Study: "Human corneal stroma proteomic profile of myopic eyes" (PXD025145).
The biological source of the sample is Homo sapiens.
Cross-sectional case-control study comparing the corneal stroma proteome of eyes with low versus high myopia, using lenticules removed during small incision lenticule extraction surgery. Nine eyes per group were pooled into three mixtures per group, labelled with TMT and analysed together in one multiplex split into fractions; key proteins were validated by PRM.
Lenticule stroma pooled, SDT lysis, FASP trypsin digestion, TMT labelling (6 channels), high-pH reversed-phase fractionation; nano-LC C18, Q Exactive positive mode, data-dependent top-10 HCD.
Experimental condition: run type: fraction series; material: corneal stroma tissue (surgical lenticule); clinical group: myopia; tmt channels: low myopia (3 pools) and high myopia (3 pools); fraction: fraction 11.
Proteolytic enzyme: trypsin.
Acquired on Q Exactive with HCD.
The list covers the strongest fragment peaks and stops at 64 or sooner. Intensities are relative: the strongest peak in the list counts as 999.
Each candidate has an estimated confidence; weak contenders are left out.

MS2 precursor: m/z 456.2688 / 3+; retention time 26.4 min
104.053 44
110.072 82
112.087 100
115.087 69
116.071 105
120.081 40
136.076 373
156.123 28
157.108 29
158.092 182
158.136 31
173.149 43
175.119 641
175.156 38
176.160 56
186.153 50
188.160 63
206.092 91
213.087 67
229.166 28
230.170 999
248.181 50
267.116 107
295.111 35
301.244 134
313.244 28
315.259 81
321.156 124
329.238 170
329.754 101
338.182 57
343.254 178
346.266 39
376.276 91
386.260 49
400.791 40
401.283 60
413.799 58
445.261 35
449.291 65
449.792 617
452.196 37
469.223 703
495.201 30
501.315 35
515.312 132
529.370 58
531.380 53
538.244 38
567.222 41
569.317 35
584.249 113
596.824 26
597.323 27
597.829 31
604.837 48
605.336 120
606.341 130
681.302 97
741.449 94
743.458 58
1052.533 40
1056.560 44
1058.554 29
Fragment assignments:
ion	m/z
y1 +R	175.12
y2 +Y	338.18
y3 +M	469.22
y4 +N[+0.9840]	584.25
y5 +P	681.30
b1 +[+229.1629]-V	329.24
b4++ +K[+229.1629]PN[+0.9840]	449.79
b5++ +M	515.31
y1-H2O	157.11
y1-NH3	158.09
y2-NH3	321.16
y3-NH3	452.20
y4-NH3	567.22
a1	301.24
PN[+0.9840] internal	213.09
MY-CO internal	267.12
MY internal	295.11
imm(M)	104.05
imm(R-NH3)	112.09
imm(Y)	136.08
whole tag	230.17
ID: [+229.1629]-VK[+229.1629]PN[+0.9840]MYR (very high)
PTMs: a TMT 6/10/11-plex tag on the N-terminus, a TMT 6/10/11-plex tag on K2 and deamidation on N4; Formula: C56[13C]8H105N13[15N]2O15S; Calculated monoisotopic mass: 1365.7844 Da; From protein: MAM domain-containing protein 2 (MAMDC2, Q7Z304); Organism: Homo sapiens; Order not fixed by the main ion series: none